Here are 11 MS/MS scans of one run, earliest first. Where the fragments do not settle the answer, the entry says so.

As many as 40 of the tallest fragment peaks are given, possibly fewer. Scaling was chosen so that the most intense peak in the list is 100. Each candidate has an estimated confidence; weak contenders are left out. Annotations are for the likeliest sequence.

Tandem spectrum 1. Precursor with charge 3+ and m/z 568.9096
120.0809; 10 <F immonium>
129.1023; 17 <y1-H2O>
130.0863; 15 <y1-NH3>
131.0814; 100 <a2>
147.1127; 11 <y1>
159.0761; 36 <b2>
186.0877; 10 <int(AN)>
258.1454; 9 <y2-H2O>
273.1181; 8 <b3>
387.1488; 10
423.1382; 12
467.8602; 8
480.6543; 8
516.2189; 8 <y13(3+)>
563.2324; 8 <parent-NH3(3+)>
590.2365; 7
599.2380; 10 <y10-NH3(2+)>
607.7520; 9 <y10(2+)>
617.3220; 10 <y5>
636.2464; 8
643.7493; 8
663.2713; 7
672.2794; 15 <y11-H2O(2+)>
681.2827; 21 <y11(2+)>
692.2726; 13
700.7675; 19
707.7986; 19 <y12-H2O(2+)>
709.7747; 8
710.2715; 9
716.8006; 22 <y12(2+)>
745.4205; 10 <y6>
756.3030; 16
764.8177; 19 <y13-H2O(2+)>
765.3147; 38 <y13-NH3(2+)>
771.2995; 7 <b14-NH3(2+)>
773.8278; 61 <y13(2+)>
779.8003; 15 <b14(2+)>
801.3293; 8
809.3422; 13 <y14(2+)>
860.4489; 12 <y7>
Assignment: SANAFSNDDKNQVEK and a calcium ion in place of two protons (+37.947 Da), position not fixed by the fragments - very likely, 90%

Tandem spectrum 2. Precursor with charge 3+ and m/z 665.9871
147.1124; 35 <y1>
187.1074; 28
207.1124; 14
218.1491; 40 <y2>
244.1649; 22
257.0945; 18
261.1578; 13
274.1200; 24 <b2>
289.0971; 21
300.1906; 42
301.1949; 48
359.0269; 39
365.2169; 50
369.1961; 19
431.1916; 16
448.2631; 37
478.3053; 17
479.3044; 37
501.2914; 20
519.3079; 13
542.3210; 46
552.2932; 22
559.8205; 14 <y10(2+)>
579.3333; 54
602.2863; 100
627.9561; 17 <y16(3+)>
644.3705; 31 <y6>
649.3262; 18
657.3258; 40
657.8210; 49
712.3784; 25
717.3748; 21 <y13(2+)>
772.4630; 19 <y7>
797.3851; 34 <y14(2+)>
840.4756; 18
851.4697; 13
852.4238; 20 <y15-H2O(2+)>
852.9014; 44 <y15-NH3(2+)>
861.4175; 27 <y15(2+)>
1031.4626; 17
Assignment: LC(+57.02)QC(+57.02)AEDAFQKGLQQAK selected as M+1 - near certain, 99%

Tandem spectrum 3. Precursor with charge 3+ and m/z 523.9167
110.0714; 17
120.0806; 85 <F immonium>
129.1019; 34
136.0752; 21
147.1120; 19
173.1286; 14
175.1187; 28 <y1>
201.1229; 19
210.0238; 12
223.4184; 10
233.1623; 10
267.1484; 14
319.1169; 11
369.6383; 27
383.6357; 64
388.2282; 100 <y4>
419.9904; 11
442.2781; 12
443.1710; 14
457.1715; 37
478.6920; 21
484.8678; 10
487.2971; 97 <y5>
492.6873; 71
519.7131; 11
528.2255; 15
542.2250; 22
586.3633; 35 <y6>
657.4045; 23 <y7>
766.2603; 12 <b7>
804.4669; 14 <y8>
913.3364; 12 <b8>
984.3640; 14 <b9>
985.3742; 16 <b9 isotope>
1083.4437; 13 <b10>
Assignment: NGQIGEEFAVVGVGR with a calcium ion in place of two protons (+37.947 Da); the site is not settled - toss-up, 40%; or another sequence or form - toss-up, 60%

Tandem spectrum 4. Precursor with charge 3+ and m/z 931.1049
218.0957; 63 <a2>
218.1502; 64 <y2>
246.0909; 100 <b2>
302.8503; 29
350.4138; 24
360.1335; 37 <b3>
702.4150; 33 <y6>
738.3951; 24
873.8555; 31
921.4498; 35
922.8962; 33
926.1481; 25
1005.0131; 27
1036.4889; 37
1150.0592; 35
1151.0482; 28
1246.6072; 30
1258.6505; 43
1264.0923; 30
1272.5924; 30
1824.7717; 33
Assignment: NMNMEVNNHMAMIEENAIKQLDAK selected as M+3 - toss-up, 40%; or NMNMEVNN(+0.98)HMAMIEENAIKQLDAK selected as M+2 - long shot, 20%; or NMNMEVN(+0.98)NHMAMIEENAIKQLDAK selected as M+2 - long shot, 20%; or another sequence or form - long shot, 20%

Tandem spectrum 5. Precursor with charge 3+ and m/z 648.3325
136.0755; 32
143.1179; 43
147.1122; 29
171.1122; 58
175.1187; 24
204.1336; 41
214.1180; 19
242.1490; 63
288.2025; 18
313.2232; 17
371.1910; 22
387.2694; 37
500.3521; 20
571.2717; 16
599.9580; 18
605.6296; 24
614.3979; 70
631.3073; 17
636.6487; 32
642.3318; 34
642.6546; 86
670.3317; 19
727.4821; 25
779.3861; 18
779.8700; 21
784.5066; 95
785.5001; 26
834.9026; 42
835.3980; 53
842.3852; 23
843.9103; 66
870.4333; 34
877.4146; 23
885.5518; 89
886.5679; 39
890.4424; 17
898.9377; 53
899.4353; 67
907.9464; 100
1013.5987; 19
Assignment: unassigned

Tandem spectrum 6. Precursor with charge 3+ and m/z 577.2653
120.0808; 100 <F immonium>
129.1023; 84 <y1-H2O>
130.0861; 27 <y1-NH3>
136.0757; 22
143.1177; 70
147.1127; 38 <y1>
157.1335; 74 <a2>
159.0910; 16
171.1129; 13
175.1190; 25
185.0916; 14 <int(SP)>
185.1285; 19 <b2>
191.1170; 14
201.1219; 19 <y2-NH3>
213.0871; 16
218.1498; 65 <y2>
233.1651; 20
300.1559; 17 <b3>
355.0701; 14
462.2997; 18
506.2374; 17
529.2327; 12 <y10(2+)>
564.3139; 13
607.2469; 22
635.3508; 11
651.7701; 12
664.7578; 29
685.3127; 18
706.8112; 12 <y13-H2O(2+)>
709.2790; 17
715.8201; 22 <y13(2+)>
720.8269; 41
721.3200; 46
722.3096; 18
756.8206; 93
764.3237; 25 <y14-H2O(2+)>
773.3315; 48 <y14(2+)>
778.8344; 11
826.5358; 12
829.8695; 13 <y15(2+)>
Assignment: ALDMLEASPVQGFDAK and a calcium ion in place of two protons (+37.947 Da), position not fixed by the fragments - toss-up, 40%; or another sequence or form - toss-up, 60%

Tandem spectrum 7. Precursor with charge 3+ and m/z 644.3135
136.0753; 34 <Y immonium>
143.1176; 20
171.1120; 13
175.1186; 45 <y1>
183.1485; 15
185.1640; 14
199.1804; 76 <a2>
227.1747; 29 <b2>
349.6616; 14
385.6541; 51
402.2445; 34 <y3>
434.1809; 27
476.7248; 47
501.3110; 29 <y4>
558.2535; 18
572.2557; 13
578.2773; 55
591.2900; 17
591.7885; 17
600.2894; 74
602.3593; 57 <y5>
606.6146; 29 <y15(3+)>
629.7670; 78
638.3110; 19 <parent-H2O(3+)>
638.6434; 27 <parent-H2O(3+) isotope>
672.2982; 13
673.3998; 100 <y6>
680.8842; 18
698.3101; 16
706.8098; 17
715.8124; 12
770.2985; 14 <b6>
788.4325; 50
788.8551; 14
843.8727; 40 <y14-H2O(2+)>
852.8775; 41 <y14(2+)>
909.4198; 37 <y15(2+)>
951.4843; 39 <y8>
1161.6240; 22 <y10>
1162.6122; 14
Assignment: ILENFDPIYDATVVQR with a calcium ion in place of two protons (+37.947 Da) (unlocalised) - very likely, 90%

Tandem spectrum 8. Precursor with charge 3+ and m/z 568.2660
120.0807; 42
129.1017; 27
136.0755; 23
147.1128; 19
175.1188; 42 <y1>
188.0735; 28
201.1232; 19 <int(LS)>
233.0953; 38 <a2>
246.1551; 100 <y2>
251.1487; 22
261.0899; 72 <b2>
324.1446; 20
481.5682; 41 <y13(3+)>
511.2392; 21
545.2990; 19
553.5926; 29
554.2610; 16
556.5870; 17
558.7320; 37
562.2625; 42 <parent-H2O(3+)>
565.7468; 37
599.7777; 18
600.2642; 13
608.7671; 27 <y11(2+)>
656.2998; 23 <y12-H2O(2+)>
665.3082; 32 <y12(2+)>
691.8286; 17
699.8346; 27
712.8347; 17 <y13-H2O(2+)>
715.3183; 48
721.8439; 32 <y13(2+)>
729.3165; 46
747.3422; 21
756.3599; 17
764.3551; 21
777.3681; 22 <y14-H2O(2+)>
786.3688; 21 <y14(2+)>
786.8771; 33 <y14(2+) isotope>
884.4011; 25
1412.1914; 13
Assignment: MEILSSMLNTLGEAR, carrying a calcium ion in place of two protons (+37.947 Da) at an undetermined site - toss-up, 40%; or another sequence or form - toss-up, 60%

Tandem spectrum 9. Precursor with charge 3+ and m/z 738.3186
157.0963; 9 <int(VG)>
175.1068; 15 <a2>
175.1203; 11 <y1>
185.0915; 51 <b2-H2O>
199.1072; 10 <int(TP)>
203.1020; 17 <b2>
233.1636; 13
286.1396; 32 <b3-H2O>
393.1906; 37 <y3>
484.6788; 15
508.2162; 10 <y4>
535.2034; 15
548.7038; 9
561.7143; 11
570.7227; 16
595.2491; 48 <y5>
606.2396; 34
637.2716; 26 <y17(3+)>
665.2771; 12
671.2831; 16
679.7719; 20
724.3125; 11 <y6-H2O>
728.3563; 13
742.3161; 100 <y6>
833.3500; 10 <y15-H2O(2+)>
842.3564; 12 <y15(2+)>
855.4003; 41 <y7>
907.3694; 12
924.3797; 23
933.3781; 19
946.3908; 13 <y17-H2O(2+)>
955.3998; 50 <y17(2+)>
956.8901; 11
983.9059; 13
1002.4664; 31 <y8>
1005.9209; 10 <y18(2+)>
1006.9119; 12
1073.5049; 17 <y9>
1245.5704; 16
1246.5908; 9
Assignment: TTTPEEVGDTAAFLFSDMSR plus a calcium ion in place of two protons (+37.947 Da), site not determined - very likely, 90%

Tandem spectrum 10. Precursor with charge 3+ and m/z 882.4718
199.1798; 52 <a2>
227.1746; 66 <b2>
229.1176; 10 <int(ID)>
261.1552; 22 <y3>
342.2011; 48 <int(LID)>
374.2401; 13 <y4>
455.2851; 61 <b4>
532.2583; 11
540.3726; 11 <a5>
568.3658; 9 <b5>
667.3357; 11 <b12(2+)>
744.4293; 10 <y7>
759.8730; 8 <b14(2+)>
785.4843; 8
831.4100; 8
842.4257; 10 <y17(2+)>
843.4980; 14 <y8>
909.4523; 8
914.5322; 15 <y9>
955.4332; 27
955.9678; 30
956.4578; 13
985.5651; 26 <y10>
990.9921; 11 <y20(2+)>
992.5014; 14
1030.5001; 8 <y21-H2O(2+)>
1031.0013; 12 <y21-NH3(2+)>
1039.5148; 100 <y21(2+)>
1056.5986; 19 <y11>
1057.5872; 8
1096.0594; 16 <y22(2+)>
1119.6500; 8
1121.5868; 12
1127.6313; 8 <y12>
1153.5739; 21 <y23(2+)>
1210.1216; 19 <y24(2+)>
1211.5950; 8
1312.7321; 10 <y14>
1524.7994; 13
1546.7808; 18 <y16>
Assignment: LLIDLPAPEHPDANAAAAVQELLGGK with a sodium ion in place of a proton (+21.982 Da) (unlocalised) - very likely, 90%

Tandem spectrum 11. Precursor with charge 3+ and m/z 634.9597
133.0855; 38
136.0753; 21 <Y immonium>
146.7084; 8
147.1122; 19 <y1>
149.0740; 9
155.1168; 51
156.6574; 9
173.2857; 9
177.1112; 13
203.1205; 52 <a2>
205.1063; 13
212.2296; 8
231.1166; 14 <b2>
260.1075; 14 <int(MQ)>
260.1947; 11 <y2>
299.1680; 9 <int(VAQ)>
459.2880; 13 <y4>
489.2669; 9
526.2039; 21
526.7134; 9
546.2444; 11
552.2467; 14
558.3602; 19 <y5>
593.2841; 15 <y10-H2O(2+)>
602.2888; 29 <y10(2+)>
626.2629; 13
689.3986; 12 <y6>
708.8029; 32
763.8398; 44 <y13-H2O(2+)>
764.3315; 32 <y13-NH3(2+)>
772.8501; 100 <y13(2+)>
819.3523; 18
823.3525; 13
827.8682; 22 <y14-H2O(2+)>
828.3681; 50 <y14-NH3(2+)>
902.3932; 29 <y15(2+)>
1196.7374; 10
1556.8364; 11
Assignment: VMQPEDLAEYMVAQLK, carrying a calcium ion in place of two protons (+37.947 Da) at an undetermined site - very likely, 90%

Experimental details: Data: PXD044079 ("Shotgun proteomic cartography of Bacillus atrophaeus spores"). Taxon: Bacillus atrophaeus ATCC 9372. Digestion protease: trypsin. Note that the instrument was Q Exactive HF.